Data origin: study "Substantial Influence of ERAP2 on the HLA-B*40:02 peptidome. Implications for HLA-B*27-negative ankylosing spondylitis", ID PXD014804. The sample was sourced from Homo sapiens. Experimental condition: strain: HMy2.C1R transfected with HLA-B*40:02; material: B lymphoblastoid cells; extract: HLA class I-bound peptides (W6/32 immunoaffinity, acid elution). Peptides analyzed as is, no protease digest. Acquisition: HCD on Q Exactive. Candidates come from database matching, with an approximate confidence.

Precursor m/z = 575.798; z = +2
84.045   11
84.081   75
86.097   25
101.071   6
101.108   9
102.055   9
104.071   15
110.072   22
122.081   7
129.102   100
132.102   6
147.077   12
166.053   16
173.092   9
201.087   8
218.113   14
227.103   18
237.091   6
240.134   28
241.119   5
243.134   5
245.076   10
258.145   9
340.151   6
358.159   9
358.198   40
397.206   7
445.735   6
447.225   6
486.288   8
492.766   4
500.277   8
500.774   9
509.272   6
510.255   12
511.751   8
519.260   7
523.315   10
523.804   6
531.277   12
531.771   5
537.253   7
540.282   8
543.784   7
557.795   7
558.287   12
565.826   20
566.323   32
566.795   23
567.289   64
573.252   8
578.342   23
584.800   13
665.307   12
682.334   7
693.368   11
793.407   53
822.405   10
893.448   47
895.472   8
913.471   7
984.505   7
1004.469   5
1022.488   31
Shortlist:
1. KEAEDGFRKA (99%)
Modified residues: none
Formula: C49H79N15O17
Calculated mass: 1149.5778 Da
Bonds covered: 6 of 9
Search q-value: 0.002
Precursor neutral mass: 1149.581 Da
Residues the ladder does not order: G6-K9
Annotation:
84.045   11 imm(E-H2O)
84.081   75 imm(K-NH3)
86.097   25 ?
101.071   6 ?
101.108   9 a(1)+
102.055   9 imm(E)
104.071   15 ?
110.072   22 ?
122.081   7 ?
129.102   100 ?
132.102   6 ?
147.077   12 ?
166.053   16 ?
173.092   9 ?
201.087   8 ?
218.113   14 ?
227.103   18 ?
237.091   6 ?
240.134   28 b(2)-H2O+
241.119   5 b(2)-NH3+
243.134   5 ?
245.076   10 ?
258.145   9 b(2)+
340.151   6 ?
358.159   9 ?
358.198   40 ?
397.206   7 ?
445.735   6 ?
447.225   6 y(8)++
486.288   8 ?
492.766   4 ?
500.277   8 ?
500.774   9 ?
509.272   6 ?
510.255   12 ?
511.751   8 y(9)++
519.260   7 ?
523.315   10 ?
523.804   6 ?
531.277   12 b(9)++
531.771   5 ?
537.253   7 ?
540.282   8 ?
543.784   7 ?
557.795   7 ?
558.287   12 ?
565.826   20 ?
566.323   32 ?
566.795   23 parent-H2O++
567.289   64 parent-NH3++
573.252   8 b(5)+
578.342   23 y(5)+
584.800   13 ?
665.307   12 ?
682.334   7 ?
693.368   11 y(6)+
793.407   53 ?
822.405   10 y(7)+
893.448   47 y(8)+
895.472   8 ?
913.471   7 ?
984.505   7 ?
1004.469   5 y(9)-H2O+
1022.488   31 y(9)+